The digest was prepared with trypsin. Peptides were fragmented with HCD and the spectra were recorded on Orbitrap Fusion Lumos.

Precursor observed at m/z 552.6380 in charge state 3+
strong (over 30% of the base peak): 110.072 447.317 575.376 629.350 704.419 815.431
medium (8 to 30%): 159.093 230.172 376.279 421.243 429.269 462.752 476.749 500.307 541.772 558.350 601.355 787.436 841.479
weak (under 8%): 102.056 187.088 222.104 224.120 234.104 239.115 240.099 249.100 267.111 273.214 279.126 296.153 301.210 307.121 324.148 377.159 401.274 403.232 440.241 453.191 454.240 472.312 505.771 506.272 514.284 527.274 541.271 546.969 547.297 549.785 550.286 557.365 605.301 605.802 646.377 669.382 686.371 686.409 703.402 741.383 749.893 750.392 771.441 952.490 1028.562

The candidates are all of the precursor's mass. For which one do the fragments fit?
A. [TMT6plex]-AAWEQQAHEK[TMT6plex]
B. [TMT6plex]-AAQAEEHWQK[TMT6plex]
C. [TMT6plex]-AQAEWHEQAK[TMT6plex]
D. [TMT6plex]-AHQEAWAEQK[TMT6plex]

C = [TMT6plex]-AQAEWHEQAK[TMT6plex]. The counts of b and y ions that match are 6 for A, 3 for B, 16 for C and 5 for D.

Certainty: 99%
Ions assigned: y1 376.279 | y2 447.317 | y3 575.376 | y4 704.419 | y5 841.479 | y5++ 421.243 | y6++ 514.284 | b1 301.210 | b2 429.269 | b3 500.307 | b4 629.350 | b5 815.431 | b6 952.490 | b6++ 476.749 | b7++ 541.271 | b8++ 605.301 | y3-H2O 557.365 | y3-NH3 558.350 | y4-H2O 686.409 | y6-NH3++ 505.771 | a1 273.214 | a2 401.274 | a3 472.312 | a4 601.355 | a5 787.436 | p-NH3+++ 546.969 | int HE-CO 239.115 | int HE-H2O 249.100 | int HE 267.111 | int WH-CO 296.153 | int WH 324.148 | int EWH 453.191 | Imm-E 102.056 | Imm-H 110.072 | Imm-W 159.093 | intact tag 230.172 | y6-NH3++ isotope 506.272 | b7++ isotope 541.772 | b8++ isotope 605.802